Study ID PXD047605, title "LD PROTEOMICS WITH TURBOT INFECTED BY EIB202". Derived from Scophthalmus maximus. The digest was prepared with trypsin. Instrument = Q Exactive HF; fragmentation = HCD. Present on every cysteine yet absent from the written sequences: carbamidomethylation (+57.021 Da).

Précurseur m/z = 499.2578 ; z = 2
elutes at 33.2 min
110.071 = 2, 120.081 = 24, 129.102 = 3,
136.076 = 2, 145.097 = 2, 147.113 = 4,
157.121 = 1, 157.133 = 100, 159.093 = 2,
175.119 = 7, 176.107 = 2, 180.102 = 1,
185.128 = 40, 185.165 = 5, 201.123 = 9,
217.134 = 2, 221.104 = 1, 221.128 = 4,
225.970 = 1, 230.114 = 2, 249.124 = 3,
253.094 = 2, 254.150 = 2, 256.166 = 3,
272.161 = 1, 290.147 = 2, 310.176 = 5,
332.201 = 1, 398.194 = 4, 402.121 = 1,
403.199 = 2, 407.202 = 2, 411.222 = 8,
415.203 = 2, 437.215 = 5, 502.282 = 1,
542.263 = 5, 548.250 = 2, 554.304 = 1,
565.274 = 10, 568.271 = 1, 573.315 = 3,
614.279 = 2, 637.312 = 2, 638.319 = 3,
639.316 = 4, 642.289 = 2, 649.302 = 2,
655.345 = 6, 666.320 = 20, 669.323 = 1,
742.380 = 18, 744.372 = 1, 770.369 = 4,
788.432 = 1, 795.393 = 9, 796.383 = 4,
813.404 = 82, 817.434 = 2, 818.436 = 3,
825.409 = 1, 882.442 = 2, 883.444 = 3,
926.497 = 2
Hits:
- AIFTQFDR (prob. 99%)
Calculated monoisotopic mass: 996.5029 Da
Error: -1.8 ppm
Explained intensity: 50%
Cleavages seen: 6 of 7
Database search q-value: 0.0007
Measured neutral mass: 996.501 Da
Order not fixed by the main ion series: A1-I2
Annotation:
| m/z | ion |
|---|---|
| 157.13 | a2 |
| 185.13 | b2 |
| 120.08 | immonium F |
| 666.32 | y5 |
| 565.27 | y4 |
| 175.12 | y1 |
| 437.22 | y3 |
| 221.13 | int. FT-CO |
| 398.19 | y6-H2O^2 |
| 249.12 | int. FT |
| 649.30 | y5-NH3 |
| 230.11 | int. TQ |
| 290.15 | y2 |
| 407.20 | y6^2 |
| 548.25 | y4-NH3 |
| 332.20 | b3 |